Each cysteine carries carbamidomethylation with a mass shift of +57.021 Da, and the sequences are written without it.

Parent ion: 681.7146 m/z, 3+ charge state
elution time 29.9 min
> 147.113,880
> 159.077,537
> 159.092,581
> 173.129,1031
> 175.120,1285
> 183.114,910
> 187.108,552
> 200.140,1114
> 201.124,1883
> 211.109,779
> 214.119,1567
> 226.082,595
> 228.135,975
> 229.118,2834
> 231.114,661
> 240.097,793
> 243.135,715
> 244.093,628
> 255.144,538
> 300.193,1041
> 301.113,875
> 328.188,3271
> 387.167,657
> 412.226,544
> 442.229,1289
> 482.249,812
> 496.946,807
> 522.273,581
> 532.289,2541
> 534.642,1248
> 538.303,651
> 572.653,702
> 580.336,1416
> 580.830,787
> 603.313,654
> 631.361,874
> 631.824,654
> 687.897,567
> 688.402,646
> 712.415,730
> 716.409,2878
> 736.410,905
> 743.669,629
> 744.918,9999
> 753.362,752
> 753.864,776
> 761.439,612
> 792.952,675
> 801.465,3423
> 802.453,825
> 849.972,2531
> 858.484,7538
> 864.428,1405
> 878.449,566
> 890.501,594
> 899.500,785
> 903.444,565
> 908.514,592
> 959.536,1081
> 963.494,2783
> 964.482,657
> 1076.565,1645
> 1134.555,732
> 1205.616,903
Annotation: 175.120 -> y_1, 187.108 -> internal-SV, 200.140 -> internal-NL-28, 201.124 -> a_2, 211.109 -> b_2-18, 214.119 -> internal-VN, 228.135 -> internal-NL, 229.118 -> b_2, 243.135 -> y_5-17(2+), 300.193 -> a_3, 328.188 -> b_3, 442.229 -> b_4, 580.336 -> y_12(2+), 687.897 -> y_14(2+), 688.402 -> y_14(2+)+i, 716.409 -> y_15(2+), 736.410 -> y_16-17(2+), 744.918 -> y_16(2+), 792.952 -> y_17-17(2+), 801.465 -> y_17(2+), 849.972 -> y_18-17(2+), 858.484 -> y_18(2+), 899.500 -> y_19-17(2+), 959.536 -> y_10
Peptide call: (fo)-SLVNLGGSKSISISVARGGGR (very low); else S(fo)LVNLGGSKSISISVARGGGR (very low)
Localization is not certain.
Neutral mass: 2042.122 Da

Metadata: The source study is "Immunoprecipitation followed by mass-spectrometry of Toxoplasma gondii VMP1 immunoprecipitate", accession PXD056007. In terms of species, the sample is from Toxoplasma gondii RH. Conditions of this sample: strain: RH TIR1; material: tachyzoites grown in human foreskin fibroblasts; genotype: parental (RHTIR1); treatment: no auxin (IAA); time: 48 h post-infection; extract: anti-HA immunoprecipitate. The proteins had been digested by trypsin. Recorded with HCD fragmentation (instrument: Q Exactive HF).